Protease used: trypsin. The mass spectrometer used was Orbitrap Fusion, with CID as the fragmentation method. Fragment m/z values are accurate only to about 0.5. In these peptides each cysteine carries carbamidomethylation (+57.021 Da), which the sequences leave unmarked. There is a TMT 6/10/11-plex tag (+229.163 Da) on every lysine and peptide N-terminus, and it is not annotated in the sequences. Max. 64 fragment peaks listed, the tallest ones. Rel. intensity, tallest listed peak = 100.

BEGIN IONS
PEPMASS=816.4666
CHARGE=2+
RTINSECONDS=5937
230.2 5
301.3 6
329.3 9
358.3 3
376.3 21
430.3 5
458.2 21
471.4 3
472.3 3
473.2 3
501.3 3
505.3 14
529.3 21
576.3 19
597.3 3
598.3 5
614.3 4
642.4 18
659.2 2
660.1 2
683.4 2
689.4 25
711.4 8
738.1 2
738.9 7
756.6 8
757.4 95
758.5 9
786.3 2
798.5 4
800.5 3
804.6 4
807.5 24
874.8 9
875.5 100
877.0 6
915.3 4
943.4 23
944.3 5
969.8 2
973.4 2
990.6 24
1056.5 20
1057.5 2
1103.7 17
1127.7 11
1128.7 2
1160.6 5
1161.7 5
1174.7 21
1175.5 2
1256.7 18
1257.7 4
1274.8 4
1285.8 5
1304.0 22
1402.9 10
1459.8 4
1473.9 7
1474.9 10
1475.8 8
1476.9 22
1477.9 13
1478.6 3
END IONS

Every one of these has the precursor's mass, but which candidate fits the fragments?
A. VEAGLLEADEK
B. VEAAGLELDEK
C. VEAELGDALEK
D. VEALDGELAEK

D (VEALDGELAEK). Ion matches (b and y): 10 for A, 10 for B, 13 for C and 18 for D.

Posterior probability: 0.99
Assignments: a1 at 301.3 | b1 at 329.3 | y1-18 at 358.3 | y1 at 376.3 | a2 at 430.3 | b2 at 458.2 | a3 at 501.3 | y2 at 505.3 | b3 at 529.3 | y3 at 576.3 | a4 at 614.3 | b4 at 642.4 | y4 at 689.4 | b5 at 757.4 | b5 M+1 at 758.5 | y5-18 at 800.5 | parent-18(2+) at 807.5 | y6 at 875.5 | b7 at 943.4 | b7 M+1 at 944.3 | y7-17 at 973.4 | y7 at 990.6 | b8 at 1056.5 | b8 M+1 at 1057.5 | y8 at 1103.7 | b9 at 1127.7 | b9 M+1 at 1128.7 | y9 at 1174.7 | y9 M+1 at 1175.5 | b10 at 1256.7 | b10 M+1 at 1257.7 | y10-18 at 1285.8 | y10 at 1304.0